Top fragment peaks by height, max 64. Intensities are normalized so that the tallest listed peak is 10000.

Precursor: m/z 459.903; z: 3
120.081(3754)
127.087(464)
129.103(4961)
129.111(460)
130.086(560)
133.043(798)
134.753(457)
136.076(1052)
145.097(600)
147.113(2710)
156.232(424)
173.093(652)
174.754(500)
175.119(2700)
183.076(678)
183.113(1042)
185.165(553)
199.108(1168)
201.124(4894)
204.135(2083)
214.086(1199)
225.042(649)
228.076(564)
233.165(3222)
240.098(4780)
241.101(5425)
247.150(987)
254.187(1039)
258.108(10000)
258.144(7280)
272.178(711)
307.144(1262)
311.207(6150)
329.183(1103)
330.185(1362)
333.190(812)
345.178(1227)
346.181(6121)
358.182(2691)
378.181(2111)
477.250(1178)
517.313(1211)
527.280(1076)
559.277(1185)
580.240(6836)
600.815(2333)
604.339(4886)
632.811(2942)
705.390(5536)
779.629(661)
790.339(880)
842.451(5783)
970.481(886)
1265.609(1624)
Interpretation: LFM(+15.99)QHTSALASR (confidence 0.99)
Elemental formula: C59H96N18O18S
Monoisotopic mass: 1376.6871 Da
Explained intensity: 29%
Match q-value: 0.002
Protein: Transcription elongation regulator 1 isoform X1 (LOC113507925, A0A7E5X0I1)
Protein's organism: Trichoplusia ni
Order not fixed by the main ion series: M3-Q4, A8-L9, A10-S11
Labelled peaks:
imm. F	120.08
y1	175.12
a2	233.17
y3	333.19
y9-NH3++	477.25
y5	517.31
y10-CH4SO++	527.28
y10++	559.28
y11-CH4SO++	600.82
y6	604.34
y11++	632.81
y7	705.39
y8	842.45

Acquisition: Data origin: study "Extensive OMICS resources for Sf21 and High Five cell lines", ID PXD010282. Species listed for the study: Spodoptera frugiperda and Trichoplusia ni. The sample: strain: High Five; material: cells; extract: tryptic peptides, high pH reversed-phase prefractionated; method: MaxQuant Andromeda peak list, HCD FTMS. Digest: trypsin. Fragments with a clear isotope pattern were recalculated as singly charged ions.